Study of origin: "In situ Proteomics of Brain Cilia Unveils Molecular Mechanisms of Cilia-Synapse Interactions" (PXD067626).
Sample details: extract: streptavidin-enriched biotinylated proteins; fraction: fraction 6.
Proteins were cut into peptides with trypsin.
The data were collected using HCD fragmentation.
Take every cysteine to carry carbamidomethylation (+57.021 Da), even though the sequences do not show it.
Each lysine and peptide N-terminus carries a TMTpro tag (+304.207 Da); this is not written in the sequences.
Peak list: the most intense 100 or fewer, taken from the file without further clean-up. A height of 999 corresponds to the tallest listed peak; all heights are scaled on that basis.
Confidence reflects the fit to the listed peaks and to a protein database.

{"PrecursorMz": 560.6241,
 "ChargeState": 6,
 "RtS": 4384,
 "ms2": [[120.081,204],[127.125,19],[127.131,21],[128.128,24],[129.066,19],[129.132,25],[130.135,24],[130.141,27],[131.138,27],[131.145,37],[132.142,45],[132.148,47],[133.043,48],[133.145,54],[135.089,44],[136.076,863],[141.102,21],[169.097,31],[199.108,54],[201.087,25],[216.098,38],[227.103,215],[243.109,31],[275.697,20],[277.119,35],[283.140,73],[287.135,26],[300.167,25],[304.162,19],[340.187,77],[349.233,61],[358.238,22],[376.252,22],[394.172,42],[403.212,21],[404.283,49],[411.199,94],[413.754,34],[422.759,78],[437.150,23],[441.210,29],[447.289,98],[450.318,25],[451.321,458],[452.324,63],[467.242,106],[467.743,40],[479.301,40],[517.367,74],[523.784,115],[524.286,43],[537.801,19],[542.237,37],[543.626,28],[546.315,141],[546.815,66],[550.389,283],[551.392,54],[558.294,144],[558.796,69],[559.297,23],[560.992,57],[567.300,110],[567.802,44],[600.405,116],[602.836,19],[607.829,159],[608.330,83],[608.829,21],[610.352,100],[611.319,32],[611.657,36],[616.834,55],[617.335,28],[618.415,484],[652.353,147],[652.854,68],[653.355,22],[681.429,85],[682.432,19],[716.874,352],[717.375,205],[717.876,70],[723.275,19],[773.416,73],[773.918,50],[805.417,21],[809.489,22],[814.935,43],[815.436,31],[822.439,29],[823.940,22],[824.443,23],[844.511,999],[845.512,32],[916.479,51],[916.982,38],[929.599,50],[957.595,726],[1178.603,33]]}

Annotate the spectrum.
{"451.321": "y1", "550.389": "y2", "275.697": "y2²⁺", "681.429": "y3", "809.489": "y4", "546.315": "y7²⁺", "376.252": "b1", "805.417": "b4", "403.212": "b4²⁺", "467.242": "b5²⁺", "523.784": "b6²⁺", "567.300": "b7²⁺", "616.834": "b8²⁺", "652.353": "b9²⁺", "716.874": "b10²⁺", "773.416": "b11²⁺", "823.940": "b12²⁺", "916.479": "b14²⁺", "537.801": "y7-NH3²⁺", "558.294": "b7-H2O²⁺", "607.829": "b8-H2O²⁺", "814.935": "b12-H2O²⁺", "141.102": "internal-PA-CO", "169.097": "internal-PA", "199.108": "internal-EP-CO", "201.087": "internal-AE", "216.098": "internal-TN", "227.103": "internal-EP", "243.109": "internal-NQ", "277.119": "internal-FE", "283.140": "internal-PAN", "287.135": "internal-TNA", "411.199": "internal-PANQ", "437.150": "internal-CFE", "542.237": "internal-PANQM", "120.081": "imm. F", "133.043": "imm. C(cam)", "136.076": "imm. Y", "127.125": "tag reporter", "127.131": "tag reporter", "128.128": "tag reporter", "129.132": "tag reporter", "130.135": "tag reporter", "130.141": "tag reporter", "131.138": "tag reporter", "131.145": "tag reporter", "132.142": "tag reporter", "132.148": "tag reporter", "133.145": "tag reporter", "452.324": "y1 iso1", "467.743": "b5²⁺ iso1", "524.286": "b6²⁺ iso1", "546.815": "y7²⁺ iso1", "551.392": "y2 iso1", "558.796": "b7-H2O²⁺ iso1", "559.297": "b7-H2O²⁺ iso2", "567.802": "b7²⁺ iso1", "608.330": "b8-H2O²⁺ iso1", "608.829": "b8-H2O²⁺ iso2", "617.335": "b8²⁺ iso1", "652.854": "b9²⁺ iso1", "653.355": "b9²⁺ iso2", "682.432": "y3 iso1", "717.375": "b10²⁺ iso1", "717.876": "b10²⁺ iso2", "773.918": "b11²⁺ iso1", "815.436": "b12-H2O²⁺ iso1", "824.443": "b12²⁺ iso1", "916.982": "b14²⁺ iso1"}

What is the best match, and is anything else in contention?
* AYHEQLSVAEITNACFEPANQMVK 0.99

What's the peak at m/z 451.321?
Ion y1 is the peak at m/z 451.321: the last residue (K), charge 1+.

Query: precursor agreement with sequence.
m/z (calc) = 560.6237; error = +0.8 ppm.